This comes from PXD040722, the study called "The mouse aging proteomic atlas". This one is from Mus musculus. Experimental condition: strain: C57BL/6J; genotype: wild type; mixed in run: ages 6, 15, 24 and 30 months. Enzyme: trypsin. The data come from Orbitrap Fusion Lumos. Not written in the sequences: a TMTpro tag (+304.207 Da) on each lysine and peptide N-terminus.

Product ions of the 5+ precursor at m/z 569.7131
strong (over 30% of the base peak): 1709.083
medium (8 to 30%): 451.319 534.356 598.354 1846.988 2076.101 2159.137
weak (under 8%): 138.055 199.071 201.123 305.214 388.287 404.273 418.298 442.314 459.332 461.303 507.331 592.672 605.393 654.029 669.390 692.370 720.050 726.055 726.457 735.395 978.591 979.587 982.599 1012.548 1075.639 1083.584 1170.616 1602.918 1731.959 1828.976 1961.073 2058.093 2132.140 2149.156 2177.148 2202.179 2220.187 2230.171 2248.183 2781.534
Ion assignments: 305.214 = cleaved tag, 418.298 = b1, 451.319 = y1, 534.356 = y2-CH4SO, 598.354 = y2, 605.393 = y3-CH4SO, 654.029 = b12+++, 669.390 = y3, 692.370 = b13+++, 726.055 = b14+++, 1012.548 = b6, 1083.584 = b7, 1170.616 = b8, 1602.918 = b9, 1731.959 = b10, 1828.976 = b11-H2O, 1846.988 = b11, 2230.171 = b15-NH3
Top hit: LHERGDASKEDIDTAM[Oxidation]K (confidence 99%)
Elemental formula: C102[13C]21H205N27[15N]6O40S | Intensity explained: 39% | Bonds covered: 12 of 16 | Protein: Hydroxyacyl-coenzyme A dehydrogenase, mitochondrial (Hadh, Q61425) | Protein's organism: Mus musculus